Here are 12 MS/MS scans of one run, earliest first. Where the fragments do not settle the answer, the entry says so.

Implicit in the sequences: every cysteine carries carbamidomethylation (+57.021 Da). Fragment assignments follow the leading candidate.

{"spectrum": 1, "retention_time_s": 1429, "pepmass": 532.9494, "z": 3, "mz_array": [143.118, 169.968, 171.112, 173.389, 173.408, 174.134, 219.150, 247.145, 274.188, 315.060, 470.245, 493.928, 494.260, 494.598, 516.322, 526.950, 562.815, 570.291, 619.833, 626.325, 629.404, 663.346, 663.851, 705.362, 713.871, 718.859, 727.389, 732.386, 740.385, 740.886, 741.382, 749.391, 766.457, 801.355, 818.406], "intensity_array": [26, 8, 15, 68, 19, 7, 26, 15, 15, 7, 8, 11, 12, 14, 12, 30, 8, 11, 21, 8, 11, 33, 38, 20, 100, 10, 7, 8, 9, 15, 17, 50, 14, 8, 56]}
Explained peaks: a2 143.118 | b2 171.112 | y2 274.188 | y4 516.322 | p-H2O³⁺ 526.950 | y9²⁺ 562.815 | y10²⁺ 619.833 | y5 629.404 | y11²⁺ 663.346 | y11²⁺ isotope 663.851 | y12-NH3²⁺ 705.362 | y12²⁺ 713.871 | y13-H2O²⁺ 740.385 | y13-NH3²⁺ 740.886 | y13-NH3²⁺ isotope 741.382 | y13²⁺ 749.391 | y6 766.457
Top hit: VATSNTEQHLIEVR, probability 99%

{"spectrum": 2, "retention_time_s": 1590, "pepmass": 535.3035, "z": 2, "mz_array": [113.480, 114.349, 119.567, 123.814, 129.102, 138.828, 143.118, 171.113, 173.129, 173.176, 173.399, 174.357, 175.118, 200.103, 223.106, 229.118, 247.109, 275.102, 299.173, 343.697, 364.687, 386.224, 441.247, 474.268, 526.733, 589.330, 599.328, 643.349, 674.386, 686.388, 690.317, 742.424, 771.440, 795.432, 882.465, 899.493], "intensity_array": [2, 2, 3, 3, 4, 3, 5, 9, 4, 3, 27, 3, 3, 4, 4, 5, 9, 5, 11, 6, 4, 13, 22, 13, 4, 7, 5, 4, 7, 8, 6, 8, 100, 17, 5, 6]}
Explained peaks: a2 143.118 | b2 171.113 | y1 175.118 | int AQ 200.103 | b3 299.173 | y7²⁺ 386.224 | y8-H2O²⁺ 441.247 | y4 474.268 | y6 674.386 | y7 771.440 | y8-NH3 882.465 | y8 899.493
Top hit: VAQPSIGELR, probability 99%

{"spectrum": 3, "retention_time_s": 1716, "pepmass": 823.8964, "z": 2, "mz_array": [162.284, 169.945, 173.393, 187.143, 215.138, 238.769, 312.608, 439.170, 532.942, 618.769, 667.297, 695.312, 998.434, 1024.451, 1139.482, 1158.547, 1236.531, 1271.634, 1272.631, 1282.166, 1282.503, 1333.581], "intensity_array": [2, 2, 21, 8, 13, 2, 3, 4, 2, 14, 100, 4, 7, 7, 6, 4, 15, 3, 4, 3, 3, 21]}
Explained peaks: a2 187.143 | b2 215.138 | y10²⁺ 618.769 | y11²⁺ 667.297 | y5 695.312 | y8 1024.451 | y9 1139.482 | y10 1236.531 | y11 1333.581
Top hit: TIVPPN(deam)SNQPYEMR, probability 85% or none of these, probability 15%

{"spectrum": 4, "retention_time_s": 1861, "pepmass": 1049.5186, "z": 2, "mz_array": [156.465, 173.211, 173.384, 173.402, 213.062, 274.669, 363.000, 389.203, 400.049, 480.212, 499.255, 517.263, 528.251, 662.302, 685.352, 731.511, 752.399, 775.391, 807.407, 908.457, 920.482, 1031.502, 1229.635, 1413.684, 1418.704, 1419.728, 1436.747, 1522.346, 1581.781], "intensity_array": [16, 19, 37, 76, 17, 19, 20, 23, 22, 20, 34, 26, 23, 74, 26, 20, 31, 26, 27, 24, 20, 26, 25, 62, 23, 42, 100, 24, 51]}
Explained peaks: b4 389.203 | b5-H2O 499.255 | b5 517.263 | y7 662.302 | b7 685.352 | y8 775.391 | y11 1031.502 | y15 1413.684 | b15-NH3 1419.728 | b15 1436.747 | y17 1581.781
Top hit: TSLSQPAPSPTAANLPDTTTAG, probability 90%

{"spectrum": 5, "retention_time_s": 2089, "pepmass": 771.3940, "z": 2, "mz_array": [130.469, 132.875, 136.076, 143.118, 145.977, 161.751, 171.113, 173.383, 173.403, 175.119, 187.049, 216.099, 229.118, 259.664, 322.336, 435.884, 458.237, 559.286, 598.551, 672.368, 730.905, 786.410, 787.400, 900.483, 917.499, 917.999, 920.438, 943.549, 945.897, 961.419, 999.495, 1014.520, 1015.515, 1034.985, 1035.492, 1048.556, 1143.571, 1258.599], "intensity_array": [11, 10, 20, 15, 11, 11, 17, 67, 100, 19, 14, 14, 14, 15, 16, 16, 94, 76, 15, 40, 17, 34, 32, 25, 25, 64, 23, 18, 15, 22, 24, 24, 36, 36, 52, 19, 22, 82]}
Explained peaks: a2 143.118 | b2 171.113 | y1 175.119 | y4 458.237 | y5 559.286 | y6 672.368 | y7 787.400 | y8 900.483 | y9 1015.515 | y10 1143.571 | y11 1258.599
Top hit: GLIDQDLN(deam)ITPEGR, probability 98%

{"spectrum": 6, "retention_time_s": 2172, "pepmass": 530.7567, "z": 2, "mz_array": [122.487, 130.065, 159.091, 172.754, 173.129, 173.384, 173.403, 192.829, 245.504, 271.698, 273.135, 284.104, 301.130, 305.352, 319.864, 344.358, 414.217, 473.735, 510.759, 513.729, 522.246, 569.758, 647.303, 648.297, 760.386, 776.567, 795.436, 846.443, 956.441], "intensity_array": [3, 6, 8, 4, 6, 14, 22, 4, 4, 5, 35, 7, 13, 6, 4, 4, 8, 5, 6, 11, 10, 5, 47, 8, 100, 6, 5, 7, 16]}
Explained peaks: imm. W 159.091 | a2 273.135 | b2-NH3 284.104 | b2 301.130 | b3 414.217 | y7²⁺ 473.735 | p-NH3²⁺ 522.246 | y5 647.303 | y6 760.386
Top hit: NWLDDIER, probability 55% or none of these, probability 45%

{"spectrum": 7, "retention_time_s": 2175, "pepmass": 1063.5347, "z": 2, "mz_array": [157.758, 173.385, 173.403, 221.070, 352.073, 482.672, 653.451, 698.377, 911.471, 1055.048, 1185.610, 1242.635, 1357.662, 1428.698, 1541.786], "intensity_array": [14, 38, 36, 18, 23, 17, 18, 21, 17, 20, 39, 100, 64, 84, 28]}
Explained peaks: b7 698.377 | y12 1185.610 | y13 1242.635 | y14 1357.662 | y15 1428.698 | y16 1541.786
Top hit: VEAGDLLADGPATQN(deam)GELGLGK, probability 45% or VEAGDLLADGPATQ(deam)NGELGLGK, probability 10% or none of these, probability 45%

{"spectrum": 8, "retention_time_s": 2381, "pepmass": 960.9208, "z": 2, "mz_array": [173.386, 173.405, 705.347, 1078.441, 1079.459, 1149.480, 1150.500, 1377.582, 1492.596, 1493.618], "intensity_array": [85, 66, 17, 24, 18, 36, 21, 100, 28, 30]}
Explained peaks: y8 1078.441 | y9 1149.480 | y11 1377.582 | y12 1492.596
Top hit: VSIEDPMAEEDWEGWK, probability 90%

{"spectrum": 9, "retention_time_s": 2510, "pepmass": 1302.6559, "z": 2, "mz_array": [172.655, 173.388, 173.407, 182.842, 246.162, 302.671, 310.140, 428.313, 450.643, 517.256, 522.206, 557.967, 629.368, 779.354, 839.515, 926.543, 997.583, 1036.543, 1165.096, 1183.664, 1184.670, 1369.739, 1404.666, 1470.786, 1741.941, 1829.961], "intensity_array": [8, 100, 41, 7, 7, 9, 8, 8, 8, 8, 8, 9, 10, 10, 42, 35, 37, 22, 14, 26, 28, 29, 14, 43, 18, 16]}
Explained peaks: y6 629.368 | y8 839.515 | y9 926.543 | y10 997.583 | y23²⁺ 1165.096 | y11 1183.664 | y11 isotope 1184.670 | y12 1369.739 | y13 1470.786 | y16 1741.941
Top hit: STSPSGSATSGTITWWASPIAQVGVR, probability 90%

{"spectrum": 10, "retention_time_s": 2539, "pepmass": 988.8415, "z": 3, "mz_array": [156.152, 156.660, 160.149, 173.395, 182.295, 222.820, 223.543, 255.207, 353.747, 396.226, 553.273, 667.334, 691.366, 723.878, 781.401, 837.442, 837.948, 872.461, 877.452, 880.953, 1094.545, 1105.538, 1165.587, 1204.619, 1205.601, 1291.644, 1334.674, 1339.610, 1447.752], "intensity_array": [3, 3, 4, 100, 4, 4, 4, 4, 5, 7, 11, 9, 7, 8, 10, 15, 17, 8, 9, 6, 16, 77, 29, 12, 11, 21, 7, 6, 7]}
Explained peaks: int PALN 396.226 | y10²⁺ 553.273 | b15²⁺ 667.334 | y7 691.366 | b16²⁺ 723.878 | b18²⁺ 837.442 | b18²⁺ isotope 837.948 | b19-NH3²⁺ 872.461 | y8 877.452 | b19²⁺ 880.953 | b12 1094.545 | y10 1105.538 | b13 1165.587 | y11 1204.619 | y23²⁺ 1205.601 | y12 1291.644
Top hit: AAAGNGIAHTMVAPALNLSVPMWGLSGTEK, probability 90%

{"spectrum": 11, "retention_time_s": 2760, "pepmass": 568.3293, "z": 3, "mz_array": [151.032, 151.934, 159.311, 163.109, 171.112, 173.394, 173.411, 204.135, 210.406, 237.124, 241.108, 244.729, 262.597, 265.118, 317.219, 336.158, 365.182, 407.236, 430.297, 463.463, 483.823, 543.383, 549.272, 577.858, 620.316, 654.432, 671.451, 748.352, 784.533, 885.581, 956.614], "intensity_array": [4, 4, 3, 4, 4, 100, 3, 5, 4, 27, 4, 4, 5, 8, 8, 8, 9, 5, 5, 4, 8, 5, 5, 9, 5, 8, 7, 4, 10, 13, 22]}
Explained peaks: int AV 171.112 | y2 204.135 | a2 237.124 | b2 265.118 | y3 317.219 | b3 336.158 | y4 430.297 | y5 543.383 | b5 549.272 | y11²⁺ 577.858 | y6 671.451 | y7 784.533 | y8 885.581 | y9 956.614
Top hit: TYAVNPTATLQLLLGK, probability 99%

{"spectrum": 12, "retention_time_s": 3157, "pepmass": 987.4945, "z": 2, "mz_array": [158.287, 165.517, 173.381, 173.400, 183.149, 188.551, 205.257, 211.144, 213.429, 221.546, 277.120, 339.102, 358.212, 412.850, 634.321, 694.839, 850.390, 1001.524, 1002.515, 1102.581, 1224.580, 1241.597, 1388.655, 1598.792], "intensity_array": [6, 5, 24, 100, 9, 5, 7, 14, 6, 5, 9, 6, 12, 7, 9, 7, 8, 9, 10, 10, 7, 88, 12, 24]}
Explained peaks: b2 277.120 | int PLF 358.212 | y12²⁺ 694.839 | y8 850.390 | y11-NH3 1224.580 | y11 1241.597 | y12 1388.655 | y14 1598.792
Top hit: EFVPLFPFFSGTPN(deam)AFR, probability 70% or none of these, probability 30%

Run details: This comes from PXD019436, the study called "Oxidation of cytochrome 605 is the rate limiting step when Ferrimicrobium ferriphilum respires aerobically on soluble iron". The analysed material came from Ferrimicrobium acidiphilum DSM 19497. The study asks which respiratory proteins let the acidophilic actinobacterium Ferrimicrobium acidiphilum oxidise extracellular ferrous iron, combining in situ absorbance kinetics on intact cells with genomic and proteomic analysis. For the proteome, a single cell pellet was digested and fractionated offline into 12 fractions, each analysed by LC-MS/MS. Cells lysed in 1% SDS with sonication, reduced with TCEP, alkylated with iodoacetamide, chloroform-methanol precipitated, trypsin digested, SepPak cleaned, basic reverse phase fractionated into 12 fractions; nano C18 LC on Orbitrap Fusion, DDA HCD. Sample conditions: run type: fraction series; strain: DSM 19497; material: cells; fraction: basic reverse phase fraction 06. Protease: trypsin. Recorded with HCD fragmentation (instrument: Orbitrap Fusion).